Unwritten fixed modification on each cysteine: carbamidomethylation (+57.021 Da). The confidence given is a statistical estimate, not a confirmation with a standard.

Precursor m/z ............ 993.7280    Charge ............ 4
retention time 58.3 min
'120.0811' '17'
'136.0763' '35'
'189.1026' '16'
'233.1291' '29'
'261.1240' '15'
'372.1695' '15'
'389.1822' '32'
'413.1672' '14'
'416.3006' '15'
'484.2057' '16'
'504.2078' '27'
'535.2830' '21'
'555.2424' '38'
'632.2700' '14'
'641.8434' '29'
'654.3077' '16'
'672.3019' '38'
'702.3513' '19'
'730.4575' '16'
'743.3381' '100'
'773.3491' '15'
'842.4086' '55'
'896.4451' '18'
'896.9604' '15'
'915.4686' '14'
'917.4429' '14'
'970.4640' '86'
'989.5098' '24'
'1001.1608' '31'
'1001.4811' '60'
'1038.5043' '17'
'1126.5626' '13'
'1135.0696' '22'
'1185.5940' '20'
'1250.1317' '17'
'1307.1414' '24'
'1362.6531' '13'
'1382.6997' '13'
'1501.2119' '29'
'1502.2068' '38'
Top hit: (+42.01)-FDPEAAAVQPYQDQTYQSVYFVSESFSDAKDKLR
Est. probability: 0.90
Other contenders: none found
Chemical formula: C179H259N43O60
Monoisotopic mass: 3970.8537 Da
Backbone bonds with an ion: 9 of 33
Stretches of unproven order: F1-Q9, P10-Q12, D13-Q14, Y16-Q17, S18-V19, Y20-V22, S23-D28, A29-D31, K32-R34
Matched peaks: 120.0811 imm. F; 136.0763 imm. Y; 389.1822 int QPY; 413.1672 int DPEA; 416.3006 y3; 632.2700 int PYQDQ; 730.4575 y6; 896.4451 y15 2+; 989.5098 y17 2+; 1001.1608 y25 3+; 1126.5626 y19-NH3 2+; 1135.0696 y19 2+; 1185.5940 y20 2+; 1307.1414 y22 2+; 1362.6531 y23-NH3 2+; 1382.6997 y12; 1501.2119 y25 2+

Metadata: In terms of species, the sample is from Homo sapiens. MS/MS fragmentation: HCD.